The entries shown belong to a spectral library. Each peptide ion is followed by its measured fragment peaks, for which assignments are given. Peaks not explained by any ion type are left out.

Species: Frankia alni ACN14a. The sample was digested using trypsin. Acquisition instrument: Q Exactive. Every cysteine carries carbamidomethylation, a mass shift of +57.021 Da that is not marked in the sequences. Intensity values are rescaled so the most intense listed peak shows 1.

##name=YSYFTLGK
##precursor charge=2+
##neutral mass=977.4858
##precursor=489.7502
m/z|INTENSITY|Annotation
84.081|0.021|imm. K-NH3
86.097|0.086|imm. L/I
120.081|0.049|imm. F
129.103|0.042|y(1)-H2O
130.086|0.013|y(1)-NH3
136.076|1.000|imm. Y
147.113|0.030|y(1)
186.124|0.024|y(2)-H2O
204.135|0.116|y(2)
223.108|0.219|a(2)
231.113|0.013|int(FT-H2O)
233.093|0.013|b(2)-H2O
249.124|0.020|int(FT)
251.102|0.089|b(2)
283.144|0.026|int(YF-CO)
311.140|0.024|int(YF)
317.218|0.099|y(3)
394.176|0.026|int(YFT-H2O)
398.171|0.011|int(SYF)
412.185|0.029|int(YFT)
418.266|0.097|y(4)
547.324|0.011|y(5)-H2O
565.335|0.079|y(5)
728.398|0.095|y(6)
815.430|0.085|y(7)
$$$$
ID confidence: 99%